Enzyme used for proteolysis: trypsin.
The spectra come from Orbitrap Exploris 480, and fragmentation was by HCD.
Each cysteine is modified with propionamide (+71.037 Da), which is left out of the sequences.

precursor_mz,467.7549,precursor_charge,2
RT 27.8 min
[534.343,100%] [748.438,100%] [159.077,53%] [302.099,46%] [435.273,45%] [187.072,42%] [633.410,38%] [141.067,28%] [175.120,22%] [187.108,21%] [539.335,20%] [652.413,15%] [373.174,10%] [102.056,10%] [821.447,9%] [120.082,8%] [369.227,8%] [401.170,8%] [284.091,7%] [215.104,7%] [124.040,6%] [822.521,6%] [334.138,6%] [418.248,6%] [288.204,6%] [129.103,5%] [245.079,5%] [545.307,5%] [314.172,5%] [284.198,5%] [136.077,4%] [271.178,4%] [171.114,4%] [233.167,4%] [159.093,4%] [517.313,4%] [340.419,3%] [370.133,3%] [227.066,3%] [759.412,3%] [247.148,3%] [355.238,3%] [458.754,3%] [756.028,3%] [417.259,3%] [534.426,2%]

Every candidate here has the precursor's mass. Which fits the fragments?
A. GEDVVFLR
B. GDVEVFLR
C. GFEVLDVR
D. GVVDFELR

A fits best.

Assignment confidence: 99%
Peak assignments: 102.056 imm E | 120.082 imm F | 159.077 a2 | 175.120 y1 | 187.072 b2 | 187.108 int. DV-CO | 215.104 int. DV | 227.066 int. ED-H2O | 245.079 int. ED | 271.178 y2-NH3 | 284.091 b3-H2O | 288.204 y2 | 302.099 b3 | 314.172 int. DVV | 373.174 a4 | 401.170 b4 | 417.259 y3-H2O | 418.248 y3-NH3 | 435.273 y3 | 458.754 precursor-H2O^2+ | 517.313 y4-NH3 | 534.343 y4 | 633.410 y5 | 748.438 y6